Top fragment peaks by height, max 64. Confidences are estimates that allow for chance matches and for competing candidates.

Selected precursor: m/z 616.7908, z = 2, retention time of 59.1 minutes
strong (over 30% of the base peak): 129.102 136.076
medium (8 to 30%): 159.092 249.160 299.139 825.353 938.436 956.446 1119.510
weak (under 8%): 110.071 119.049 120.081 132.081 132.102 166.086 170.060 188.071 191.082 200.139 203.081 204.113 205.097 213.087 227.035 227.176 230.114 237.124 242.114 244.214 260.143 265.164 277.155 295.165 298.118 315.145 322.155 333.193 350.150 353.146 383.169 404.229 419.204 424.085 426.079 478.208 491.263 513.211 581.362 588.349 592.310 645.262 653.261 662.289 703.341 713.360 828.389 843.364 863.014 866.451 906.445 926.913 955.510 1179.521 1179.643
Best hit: YYWQTSAKW 99%
Modifications: none | Calculated mass: 1231.5662 Da | Precursor error: +0.7 ppm | Share of listed intensity explained: 45% | Backbone bonds with an ion: 7 of 8 | Protein's organism: Homo sapiens
Annotated peaks: 205.10 is y1; 333.19 is y2; 404.23 is y3; 491.26 is y4; 592.31 is y5; 906.45 is y7; 513.21 is b3; 703.34 is y6-17; 299.14 is a2; 200.14 is int. AK; 230.11 is int. QT; 315.15 is int. WQ; 322.16 is int. YW-28; 350.15 is int. YW; 478.21 is int. YWQ; 136.08 is imm Y; 159.09 is imm W

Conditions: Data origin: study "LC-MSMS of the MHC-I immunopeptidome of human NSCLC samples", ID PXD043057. Material from Homo sapiens was analysed. Recorded for this sample: material: lung tumor tissue; clinical group: non-small cell lung carcinoma; extract: MHC class I immunoprecipitation (W6/32), eluted peptides. No protease was used to prepare these peptides. Which instrument? orbitrap.